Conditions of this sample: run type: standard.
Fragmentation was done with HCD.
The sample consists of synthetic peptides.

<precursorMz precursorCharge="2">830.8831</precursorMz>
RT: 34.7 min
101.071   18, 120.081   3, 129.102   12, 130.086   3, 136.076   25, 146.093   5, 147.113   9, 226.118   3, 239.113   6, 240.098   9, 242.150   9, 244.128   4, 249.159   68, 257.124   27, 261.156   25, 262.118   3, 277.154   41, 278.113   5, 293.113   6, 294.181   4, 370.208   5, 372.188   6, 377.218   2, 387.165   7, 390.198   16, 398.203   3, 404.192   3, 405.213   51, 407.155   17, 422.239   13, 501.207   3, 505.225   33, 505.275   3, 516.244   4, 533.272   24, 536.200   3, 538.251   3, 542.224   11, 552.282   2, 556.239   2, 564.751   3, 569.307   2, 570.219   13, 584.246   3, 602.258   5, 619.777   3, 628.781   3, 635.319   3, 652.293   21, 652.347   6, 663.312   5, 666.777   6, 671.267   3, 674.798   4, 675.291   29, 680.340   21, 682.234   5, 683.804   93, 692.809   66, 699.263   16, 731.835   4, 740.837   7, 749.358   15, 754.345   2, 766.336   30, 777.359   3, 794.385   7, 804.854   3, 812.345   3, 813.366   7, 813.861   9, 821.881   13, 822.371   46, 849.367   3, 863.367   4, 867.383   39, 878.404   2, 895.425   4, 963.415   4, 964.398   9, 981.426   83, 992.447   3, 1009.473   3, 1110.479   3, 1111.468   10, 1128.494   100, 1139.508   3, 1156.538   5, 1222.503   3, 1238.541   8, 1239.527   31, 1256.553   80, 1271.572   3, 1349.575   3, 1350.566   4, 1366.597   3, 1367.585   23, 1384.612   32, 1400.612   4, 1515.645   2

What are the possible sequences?
YLQQFNTNFDENK [99%]

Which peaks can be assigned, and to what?
y1: 147.113
y2: 261.156
y3: 390.198
y4: 505.225
y5: 652.293
y6: 766.336
y7: 867.383
y8: 981.426
y9: 1128.494
y9++: 564.751
y10: 1256.553
y10++: 628.781
y11: 1384.612
y11++: 692.809
y12++: 749.358
b2: 277.154
b3: 405.213
b4: 533.272
b5: 680.340
b6: 794.385
b7: 895.425
b8: 1009.473
b9: 1156.538
b10: 1271.572
b11: 1400.612
y1-H2O: 129.102
y1-NH3: 130.086
y2-NH3: 244.128
y3-H2O: 372.188
y7-H2O: 849.367
y8-H2O: 963.415
y8-NH3: 964.398
y9-H2O: 1110.479
y9-NH3: 1111.468
y9-NH3++: 556.239
y10-H2O: 1238.541
y10-NH3: 1239.527
y10-H2O++: 619.777
y11-H2O: 1366.597
y11-NH3: 1367.585
y11-H2O++: 683.804
y12-NH3++: 740.837
b4-NH3: 516.244
b5-NH3: 663.312
b6-NH3: 777.359
b7-NH3: 878.404
b8-NH3: 992.447
b9-NH3: 1139.508
a2: 249.159
a3: 377.218
a4: 505.275
a5: 652.347
p-H2O++: 821.881
p-NH3++: 822.371
internal LQ: 242.150
internal QQ: 257.124
internal FN: 262.118
internal LQQ: 370.208
internal QQF: 404.192
immonium Q: 101.071
immonium F: 120.081
immonium Y: 136.076